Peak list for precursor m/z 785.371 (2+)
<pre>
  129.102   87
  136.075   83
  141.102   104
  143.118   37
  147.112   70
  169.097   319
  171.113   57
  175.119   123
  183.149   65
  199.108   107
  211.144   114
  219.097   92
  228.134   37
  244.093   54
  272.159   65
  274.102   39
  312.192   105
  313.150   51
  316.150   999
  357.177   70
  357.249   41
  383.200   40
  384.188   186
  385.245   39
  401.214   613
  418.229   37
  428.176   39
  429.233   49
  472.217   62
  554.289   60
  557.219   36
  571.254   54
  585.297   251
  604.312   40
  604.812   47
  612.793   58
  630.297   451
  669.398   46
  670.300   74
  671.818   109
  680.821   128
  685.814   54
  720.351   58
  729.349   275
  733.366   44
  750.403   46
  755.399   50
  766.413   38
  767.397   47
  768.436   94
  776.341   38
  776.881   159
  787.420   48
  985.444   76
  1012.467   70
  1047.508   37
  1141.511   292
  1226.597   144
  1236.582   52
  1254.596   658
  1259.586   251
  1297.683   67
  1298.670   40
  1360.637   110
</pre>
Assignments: 219.097 [y2] | 313.150 [int. PAGS] | 316.150 [y3] | 428.176 [int. PAGSD] | 429.233 [y4] | 472.217 [b4] | 557.219 [int. PAGSDE] | 571.254 [b11++] | 585.297 [b5] | 985.444 [y10] | 1012.467 [b10] | 1141.511 [b11] | 1226.597 [a12] | 1236.582 [b12-H2O] | 1254.596 [b12]
Candidate peptides:
1. ERGEIPAGSDELPAE (fairly confident)
PTMs: none
Backbone bonds with an ion: 6 of 14
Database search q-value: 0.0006
Likely also present: IPTPDEYHSIAAEK/2 at m/z 785.89, with 147.112 [y1] | 211.144 [b2] | 312.192 [b3] | 418.229 [y4] | 755.399 [y7] | 1047.508 [y9] | 1259.586 [y11] | 1360.637 [y12]

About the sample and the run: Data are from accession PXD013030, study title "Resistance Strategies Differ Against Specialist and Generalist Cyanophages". Experimental condition: organism: Synechococcus; treatment: uninfected. Protease used: trypsin. Mass spectrometer: Q Exactive. Fragmentation method: HCD.